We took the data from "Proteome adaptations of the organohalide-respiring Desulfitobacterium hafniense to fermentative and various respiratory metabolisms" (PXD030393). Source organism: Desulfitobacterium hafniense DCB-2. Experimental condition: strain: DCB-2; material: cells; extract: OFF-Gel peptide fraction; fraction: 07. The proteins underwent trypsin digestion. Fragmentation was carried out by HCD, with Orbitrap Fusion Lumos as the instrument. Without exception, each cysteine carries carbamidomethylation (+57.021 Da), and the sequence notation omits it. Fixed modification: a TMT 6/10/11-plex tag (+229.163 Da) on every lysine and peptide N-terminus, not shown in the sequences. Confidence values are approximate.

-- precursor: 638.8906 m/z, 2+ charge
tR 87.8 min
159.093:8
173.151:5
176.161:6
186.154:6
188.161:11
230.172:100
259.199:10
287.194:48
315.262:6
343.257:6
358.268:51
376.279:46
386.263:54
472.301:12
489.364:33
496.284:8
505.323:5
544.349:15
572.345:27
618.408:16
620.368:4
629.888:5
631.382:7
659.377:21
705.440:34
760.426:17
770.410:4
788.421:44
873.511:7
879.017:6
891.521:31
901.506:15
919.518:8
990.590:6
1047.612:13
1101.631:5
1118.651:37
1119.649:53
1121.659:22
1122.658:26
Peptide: GVWSELK - very strong
Molecular formula: C54[13C]8H99N11[15N]2O15
Calculated monoisotopic mass: 1275.7593 Da
Species: Desulfitobacterium hafniense
Stretches of unproven order: none
Peak assignments:
376.28	y1
489.36	y2
618.41	y3
705.44	y4
891.52	y5
990.59	y6
287.19	b1
386.26	b2
572.35	b3
659.38	b4
788.42	b5
901.51	b6
873.51	y5-18
770.41	b5-18
259.20	a1
358.27	a2
544.35	a3
631.38	a4
760.43	a5
629.89	precursor-18^2
159.09	immonium W
230.17	cleaved tag